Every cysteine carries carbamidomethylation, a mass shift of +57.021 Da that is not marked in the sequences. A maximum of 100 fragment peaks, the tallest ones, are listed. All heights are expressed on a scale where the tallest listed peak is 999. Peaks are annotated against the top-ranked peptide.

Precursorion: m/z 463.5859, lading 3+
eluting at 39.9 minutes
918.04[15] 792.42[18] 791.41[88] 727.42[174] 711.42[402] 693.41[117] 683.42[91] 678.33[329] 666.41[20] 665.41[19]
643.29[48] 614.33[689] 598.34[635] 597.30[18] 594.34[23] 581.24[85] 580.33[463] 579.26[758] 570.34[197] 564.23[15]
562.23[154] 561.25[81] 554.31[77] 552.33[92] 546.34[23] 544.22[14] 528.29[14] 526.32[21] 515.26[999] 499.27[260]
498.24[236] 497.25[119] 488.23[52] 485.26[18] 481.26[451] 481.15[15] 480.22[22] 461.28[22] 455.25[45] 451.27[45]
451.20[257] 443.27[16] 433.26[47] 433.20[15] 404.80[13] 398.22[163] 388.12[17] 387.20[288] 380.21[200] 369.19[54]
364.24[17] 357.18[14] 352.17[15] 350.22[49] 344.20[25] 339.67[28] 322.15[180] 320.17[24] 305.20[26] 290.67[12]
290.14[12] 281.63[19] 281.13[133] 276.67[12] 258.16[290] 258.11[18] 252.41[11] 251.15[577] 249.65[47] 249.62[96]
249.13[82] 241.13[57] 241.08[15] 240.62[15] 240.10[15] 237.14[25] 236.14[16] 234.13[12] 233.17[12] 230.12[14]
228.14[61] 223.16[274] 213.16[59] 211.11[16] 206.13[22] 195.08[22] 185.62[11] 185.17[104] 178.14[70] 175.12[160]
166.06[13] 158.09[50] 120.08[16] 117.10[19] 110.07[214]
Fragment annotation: 110.07 = Imm-H | 120.08 = Imm-F | 158.09 = y1-17 | 175.12 = y1 | 185.17 = int. VL-28 | 213.16 = int. VL | 223.16 = a2 | 228.14 = int. VQ | 241.13 = b4-18^2 | 251.15 = b2 | 258.16 = y2-64 | 281.13 = y4-18^2 | 290.67 = b5-18^2 | 322.15 = y2 | 339.67 = y5^2 | 357.18 = int. VQE | 380.21 = b3-18 | 387.20 = y6-18^2 | 398.22 = b3 | 451.20 = y3 | 461.28 = int. LFTV | 481.26 = b4-18 | 499.27 = b4 | 515.26 = y4-64 | 561.25 = y4-18 | 562.23 = y4-17 | 570.34 = a5 | 579.26 = y4 | 580.33 = b5-18 | 598.34 = b5 | 614.33 = y5-64 | 678.33 = y5 | 683.42 = a6 | 693.41 = b6-18 | 711.42 = b6 | 727.42 = y6-64 | 791.41 = y6
Sequence: HLFTVLVQEM(+15.99)R [very strong]
Modifications: oxidation on M10
Formula: C62H101N17O17S
Intensity explained: 82%
Cleavages seen: 9 of 10
Source protein: Acidic mammalian chitinase (CHIA, Q9BZP6)
Residues whose order the peaks leave open: H1-L2

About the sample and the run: The specimen is from Homo sapiens. Digestion enzyme: trypsin. Fragmentation | HCD.